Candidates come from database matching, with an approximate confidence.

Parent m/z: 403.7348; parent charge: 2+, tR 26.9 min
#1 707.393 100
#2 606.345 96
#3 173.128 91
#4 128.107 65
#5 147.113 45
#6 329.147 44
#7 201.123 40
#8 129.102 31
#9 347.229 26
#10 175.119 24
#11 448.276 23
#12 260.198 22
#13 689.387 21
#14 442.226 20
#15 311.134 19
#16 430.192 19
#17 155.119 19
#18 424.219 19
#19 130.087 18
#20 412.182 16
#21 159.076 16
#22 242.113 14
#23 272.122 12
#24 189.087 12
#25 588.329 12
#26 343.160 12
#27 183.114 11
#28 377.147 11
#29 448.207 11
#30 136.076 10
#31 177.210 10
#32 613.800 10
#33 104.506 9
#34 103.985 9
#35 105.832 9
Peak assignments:
129.102  y1-H2O
130.087  y1-NH3
147.113  y1
159.076  int TG
173.128  a2
183.114  b2-H2O
189.087  int TS
201.123  b2
260.198  y2
347.229  y3
442.226  b5-H2O
448.276  y4
588.329  y6-H2O
606.345  y6
689.387  y7-H2O
707.393  y7
Hits:
#1 VTGTTSIK - 0.99
Molecular formula: C34H63N9O13
Calculated mass: 805.4545 Da
Share of listed intensity explained: 63%
Cleavages seen: 6 of 7
Specificity: one end was not made by the enzyme

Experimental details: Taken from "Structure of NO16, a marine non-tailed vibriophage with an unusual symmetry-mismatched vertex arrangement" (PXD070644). Organisms in this study: Vibrio anguillarum and Elsinorevirus NO16. Purified virions were digested with trypsin on S-Trap; a 60 kDa gel band was digested in-gel with trypsin. NanoLC on a C18 column, 47 min gradient, Orbitrap Exploris 240, DDA top 20, HCD, positive mode. Sample details: strain: NO16; material: purified virions; extract: S-Trap trypsin digestion; genome: MH730557. The protease used was trypsin. Measured on Orbitrap Exploris 240 (HCD).